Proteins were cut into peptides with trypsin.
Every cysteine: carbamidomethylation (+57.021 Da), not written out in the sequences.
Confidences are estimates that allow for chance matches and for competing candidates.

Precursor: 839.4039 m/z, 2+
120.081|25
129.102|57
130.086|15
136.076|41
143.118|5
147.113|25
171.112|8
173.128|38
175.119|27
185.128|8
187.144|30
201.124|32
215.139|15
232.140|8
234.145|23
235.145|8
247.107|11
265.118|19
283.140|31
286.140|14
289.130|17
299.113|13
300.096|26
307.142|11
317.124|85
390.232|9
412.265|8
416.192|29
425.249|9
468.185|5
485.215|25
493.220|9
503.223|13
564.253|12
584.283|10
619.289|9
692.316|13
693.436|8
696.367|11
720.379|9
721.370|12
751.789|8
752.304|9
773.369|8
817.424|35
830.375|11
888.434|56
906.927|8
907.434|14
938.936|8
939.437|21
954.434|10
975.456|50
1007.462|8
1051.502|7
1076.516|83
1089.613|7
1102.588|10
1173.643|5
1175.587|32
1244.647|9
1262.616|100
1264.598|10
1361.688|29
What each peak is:
  175.119 y1 +R
  493.220 y4 +SAC
  564.253 y5 +A
  692.316 y6 +Q
  888.434 y8 +PV
  975.456 y9 +S
  1076.516 y10 +T
  1175.587 y11 +V
  1262.616 y12 +S
  1361.688 y13 +V
  317.124 b2 +NW[Oxidation]
  416.192 b3 +V
  503.223 b4 +S
  773.369 y7-H2O
  299.113 b2-H2O
  300.096 b2-NH3
  485.215 b4-H2O
  584.283 b5-H2O
  289.130 a2
  173.128 internal-VT-CO
  201.124 internal-VT
  286.140 internal-TSP
Hits:
1. NW[Oxidation]VSVTSPVQASACR (prob. 75%)
Neutral mass: 1676.793 Da